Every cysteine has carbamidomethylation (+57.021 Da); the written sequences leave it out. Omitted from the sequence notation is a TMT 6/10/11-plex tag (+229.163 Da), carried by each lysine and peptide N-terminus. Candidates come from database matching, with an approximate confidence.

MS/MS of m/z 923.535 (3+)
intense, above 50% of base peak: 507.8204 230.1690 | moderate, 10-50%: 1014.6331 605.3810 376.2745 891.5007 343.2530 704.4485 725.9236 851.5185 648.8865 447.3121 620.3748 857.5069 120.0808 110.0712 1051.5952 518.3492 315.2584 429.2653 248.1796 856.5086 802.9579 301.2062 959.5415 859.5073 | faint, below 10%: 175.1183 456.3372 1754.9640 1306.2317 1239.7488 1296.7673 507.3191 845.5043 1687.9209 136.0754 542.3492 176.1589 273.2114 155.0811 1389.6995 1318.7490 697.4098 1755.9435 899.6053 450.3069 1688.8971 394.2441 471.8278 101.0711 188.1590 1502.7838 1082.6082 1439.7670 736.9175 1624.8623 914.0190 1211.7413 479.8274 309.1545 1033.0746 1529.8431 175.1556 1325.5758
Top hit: AQLKDPQGPGPGLEAFVSAAK
Reliability: 99%
Other possibilities: -
Modified residues: only the fixed ones | Elemental formula: C117[13C]12H209N28[15N]3O35 | Matched intensity: 70% | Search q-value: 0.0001 | From protein: Nucleolar pre-ribosomal-associated protein 1 (URB1, O60287) | Residues: 37-57 | Protein's organism: Homo sapiens | Order taken from the database: P6-Q7, P11-G12, E14-A15
What each peak is:
ion	m/z
imm(Q)	101.0711
imm(F)	120.0808
internal-GP	155.0811
cleaved tag	230.1690
a1	273.2114
b1	301.2062
internal-GPGP	309.1545
y1	376.2745
b2	429.2653
y2	447.3121
b4++	450.3069
b5++	507.8204
y3	518.3492
b3	542.3492
y4	605.3810
b7++	620.3748
b8++	648.8865
b9++	697.4098
y5	704.4485
b10++	725.9236
y13++	736.9175
b12++	802.9579
y6	851.5185
b13++	859.5073
b4	899.6053
b15++	959.5415
b5	1014.6331
b16++	1033.0746
y8	1051.5952
b17++	1082.6082
a7	1211.7413
b7	1239.7488
b8	1296.7673
y11	1318.7490
y14	1529.8431
y16	1754.9640

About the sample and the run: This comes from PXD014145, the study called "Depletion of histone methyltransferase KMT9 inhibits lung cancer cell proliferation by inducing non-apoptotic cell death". Species: Homo sapiens. Digestion protease: trypsin. Acquisition details: instrument Q Exactive, fragmentation HCD.